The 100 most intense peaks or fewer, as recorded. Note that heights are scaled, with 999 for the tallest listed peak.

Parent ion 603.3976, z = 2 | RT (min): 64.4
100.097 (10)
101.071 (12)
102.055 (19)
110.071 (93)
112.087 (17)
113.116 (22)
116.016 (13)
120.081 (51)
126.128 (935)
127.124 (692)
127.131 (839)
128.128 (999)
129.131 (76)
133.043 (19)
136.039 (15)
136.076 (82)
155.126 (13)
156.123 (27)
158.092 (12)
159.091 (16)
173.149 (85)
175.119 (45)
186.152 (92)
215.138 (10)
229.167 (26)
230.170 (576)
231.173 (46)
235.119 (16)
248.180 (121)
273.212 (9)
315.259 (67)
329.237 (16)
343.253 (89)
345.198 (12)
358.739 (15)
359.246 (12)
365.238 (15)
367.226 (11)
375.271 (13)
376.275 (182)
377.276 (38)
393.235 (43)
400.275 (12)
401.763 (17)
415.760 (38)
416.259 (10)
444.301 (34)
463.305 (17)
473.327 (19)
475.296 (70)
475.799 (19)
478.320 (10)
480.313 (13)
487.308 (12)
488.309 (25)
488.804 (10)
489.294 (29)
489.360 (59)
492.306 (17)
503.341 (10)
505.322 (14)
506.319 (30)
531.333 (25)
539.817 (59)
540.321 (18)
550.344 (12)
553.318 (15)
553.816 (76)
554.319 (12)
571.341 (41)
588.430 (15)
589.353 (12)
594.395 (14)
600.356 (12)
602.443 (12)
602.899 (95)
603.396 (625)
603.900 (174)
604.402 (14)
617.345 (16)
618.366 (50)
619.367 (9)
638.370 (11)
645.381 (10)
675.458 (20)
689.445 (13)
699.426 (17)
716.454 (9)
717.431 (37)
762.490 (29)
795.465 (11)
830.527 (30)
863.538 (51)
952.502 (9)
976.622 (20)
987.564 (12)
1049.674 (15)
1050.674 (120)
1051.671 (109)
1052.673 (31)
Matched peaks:
126.13	reporter ion
127.12	reporter ion
127.13	reporter ion
128.13	reporter ion
129.13	reporter ion
230.17	whole tag
231.17	whole tag iso1
315.26	a1
343.25	b1
359.25	y1-NH3
376.28	y1
377.28	y1 iso1
444.30	b2
489.36	y2
503.34	a3
531.33	b3
588.43	y3
594.40	precursor-H2O²⁺
600.36	b4-H2O
603.40	precursor²⁺
603.90	precursor²⁺ iso1
604.40	precursor²⁺ iso2
618.37	b4
619.37	b4 iso1
675.46	y4
699.43	b5-H2O
717.43	b5
762.49	y5
830.53	b6
863.54	y6
Peptide matches:
1) [TMT6plex]-LTSSVLK[TMT6plex]: 99%
Formula: C49[13C]8H102N10[15N]2O15
Theoretical neutral mass: 1204.7797 Da
Mass error: +0.8 ppm
Backbone bonds with an ion: 6 of 6
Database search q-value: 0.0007
Observed mass: 1204.781 Da
Residues whose order the peaks leave open: none

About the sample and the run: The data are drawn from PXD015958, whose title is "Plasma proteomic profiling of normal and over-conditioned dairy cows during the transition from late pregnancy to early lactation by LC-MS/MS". Sample source (organism): Bos taurus. The peptides result from digestion with trypsin. MS/MS acquired on Q Exactive Plus.